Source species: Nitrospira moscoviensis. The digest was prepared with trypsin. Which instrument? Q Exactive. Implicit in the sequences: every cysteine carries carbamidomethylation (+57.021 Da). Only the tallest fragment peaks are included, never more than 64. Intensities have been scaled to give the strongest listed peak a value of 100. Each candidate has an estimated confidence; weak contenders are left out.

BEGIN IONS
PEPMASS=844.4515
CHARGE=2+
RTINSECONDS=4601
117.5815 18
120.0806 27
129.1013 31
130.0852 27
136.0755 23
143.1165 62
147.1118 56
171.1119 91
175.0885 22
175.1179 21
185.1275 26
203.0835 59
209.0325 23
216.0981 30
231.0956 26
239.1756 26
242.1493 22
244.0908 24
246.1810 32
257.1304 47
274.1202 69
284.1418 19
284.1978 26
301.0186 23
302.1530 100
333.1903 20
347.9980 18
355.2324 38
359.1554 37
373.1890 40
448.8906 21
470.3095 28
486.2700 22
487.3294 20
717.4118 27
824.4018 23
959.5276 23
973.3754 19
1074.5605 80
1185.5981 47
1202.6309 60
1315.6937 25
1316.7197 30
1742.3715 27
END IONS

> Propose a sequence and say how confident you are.
VAMALQDELTEQIVK (strong, 90%)

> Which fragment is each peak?
129.1013 y1-H2O; 130.0852 y1-NH3; 143.1165 a2; 147.1118 y1; 171.1119 b2; 175.0885 internal AM-CO; 185.1275 internal AL; 203.0835 internal AM; 216.0981 internal QD-CO; 231.0956 internal TE; 242.1493 internal LQ; 244.0908 internal QD; 246.1810 y2; 274.1202 internal AMA; 284.1418 b3-H2O; 302.1530 b3; 359.1554 internal TEQ; 373.1890 b4; 486.2700 b5; 487.3294 y4; 717.4118 y6; 959.5276 y8; 1074.5605 y9; 1185.5981 y10-NH3; 1202.6309 y10; 1315.6937 y11

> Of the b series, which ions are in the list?
b2, b3, b4 and b5.

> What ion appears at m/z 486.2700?
The annotation at m/z 486.2700 is b5, which stands for the first 5 residues (VAMAL), charge 1+.

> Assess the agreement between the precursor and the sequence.
Calc. m/z 844.4504, error +1.3 ppm.